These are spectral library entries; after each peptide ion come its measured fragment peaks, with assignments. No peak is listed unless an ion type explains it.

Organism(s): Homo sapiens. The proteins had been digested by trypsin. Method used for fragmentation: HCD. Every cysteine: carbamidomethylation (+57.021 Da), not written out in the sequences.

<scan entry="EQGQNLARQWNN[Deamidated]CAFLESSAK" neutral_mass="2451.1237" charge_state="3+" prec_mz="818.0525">
<masses>120.081 129.103 130.087 147.113 159.092 201.124 240.098 297.120 392.216 634.345 769.347 852.445 856.396 891.918 1005.483 1007.501 1012.474 1098.018 1098.520 1127.502 1241.552</masses>
<heights>4022 8497 3658 4345 4012 6196 5425 2124 1665 1823 1663 3984 5293 7019 4449 4405 4100 5538 9999 1760 1760</heights>
<annotation>"Imm-F" "y1-H2O+" "y1-NH3+" "y1+" "Imm-W" "y2-NH3+" "b2-H2O+" "b3-H2O+" "y4+" "y6+" "y13-H2O++" "y8+" "y14++" "y15++" "y17++" "b9-H2O+" "y9+" "y19++" "y19++ 13C" "y10+" "y11+"</annotation>
</scan>
Estimated confidence: 0.95